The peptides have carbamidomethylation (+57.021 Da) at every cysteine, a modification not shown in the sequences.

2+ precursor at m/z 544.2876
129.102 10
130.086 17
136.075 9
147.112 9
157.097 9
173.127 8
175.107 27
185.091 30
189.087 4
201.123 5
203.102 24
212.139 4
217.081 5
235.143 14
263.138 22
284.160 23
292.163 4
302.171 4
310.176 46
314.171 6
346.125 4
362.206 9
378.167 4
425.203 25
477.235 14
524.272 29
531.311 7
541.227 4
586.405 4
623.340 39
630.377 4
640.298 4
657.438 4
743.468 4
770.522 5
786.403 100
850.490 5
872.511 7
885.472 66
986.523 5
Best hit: TTVYVVDYK
How sure: 99%
Modifications: none
Monoisotopic mass: 1086.5597 Da
Precursor error: +0.8 ppm
Matched intensity: 88%
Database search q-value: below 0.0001
Neutral mass: 1086.561 Da
Residues the ladder does not order: none
What each peak is:
| m/z | ion |
|---|---|
| 147.112 | y1 |
| 310.176 | y2 |
| 425.203 | y3 |
| 524.272 | y4 |
| 623.340 | y5 |
| 786.403 | y6 |
| 885.472 | y7 |
| 986.523 | y8 |
| 203.102 | b2 |
| 302.171 | b3 |
| 129.102 | y1-H2O |
| 130.086 | y1-NH3 |
| 292.163 | y2-H2O |
| 185.091 | b2-H2O |
| 284.160 | b3-H2O |
| 175.107 | a2 |
| 173.127 | internal TV-CO |
| 201.123 | internal TV |
| 235.143 | internal VY-CO |
| 263.138 | internal VY |
| 314.171 | internal VVD |
| 362.206 | internal VYV |
| 378.167 | internal VDY |
| 477.235 | internal YVVD |
| 136.075 | immonium Y |

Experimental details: Sampled organism(s): Staphylococcus aureus. Enzyme used for proteolysis: trypsin. The data come from Orbitrap Fusion Lumos.